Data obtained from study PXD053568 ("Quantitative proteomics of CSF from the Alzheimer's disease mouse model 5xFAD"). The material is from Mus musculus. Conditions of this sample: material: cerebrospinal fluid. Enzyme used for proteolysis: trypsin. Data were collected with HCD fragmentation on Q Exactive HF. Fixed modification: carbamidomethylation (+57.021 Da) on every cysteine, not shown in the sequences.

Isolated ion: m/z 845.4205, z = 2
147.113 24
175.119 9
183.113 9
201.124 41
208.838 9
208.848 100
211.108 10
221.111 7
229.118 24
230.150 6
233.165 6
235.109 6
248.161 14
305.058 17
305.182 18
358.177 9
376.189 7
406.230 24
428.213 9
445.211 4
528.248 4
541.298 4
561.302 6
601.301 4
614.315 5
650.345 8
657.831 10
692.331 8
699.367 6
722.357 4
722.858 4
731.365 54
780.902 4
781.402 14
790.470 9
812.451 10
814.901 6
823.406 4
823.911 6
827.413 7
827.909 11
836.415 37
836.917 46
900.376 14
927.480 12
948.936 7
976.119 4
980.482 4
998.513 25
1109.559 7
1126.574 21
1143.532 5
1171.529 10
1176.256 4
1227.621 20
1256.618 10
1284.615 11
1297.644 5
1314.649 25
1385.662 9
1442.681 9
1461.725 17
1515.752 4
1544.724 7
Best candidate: EVFSTQADLSAITGTK, carrying a sodium ion in place of a proton (+21.982 Da) at an undetermined site
Assignment confidence: 0.90
Not ruled out: nothing close
Precursor neutral mass: 1688.826 Da
Assignments:
147.113 y1
201.124 a2
211.108 b2-18
229.118 b2
230.150 y2-18
235.109 internal-FS
248.161 y2
305.182 y3
358.177 b3-18
376.189 b3
406.230 y4
445.211 b4-18
614.315 y12(2+)
657.831 y13(2+)
692.331 b6
722.357 y14-18(2+)
722.858 y14-17(2+)
731.365 y14(2+)
780.902 y15(2+)
790.470 y8
836.415 precursor-18(2+)
836.917 precursor-17(2+)
900.376 b8
927.480 y9
998.513 y10
1109.559 y11-17
1126.574 y11
1143.532 a11
1171.529 b11
1227.621 y12
1256.618 a12
1284.615 b12
1314.649 y13
1385.662 b13
1442.681 b14
1461.725 y14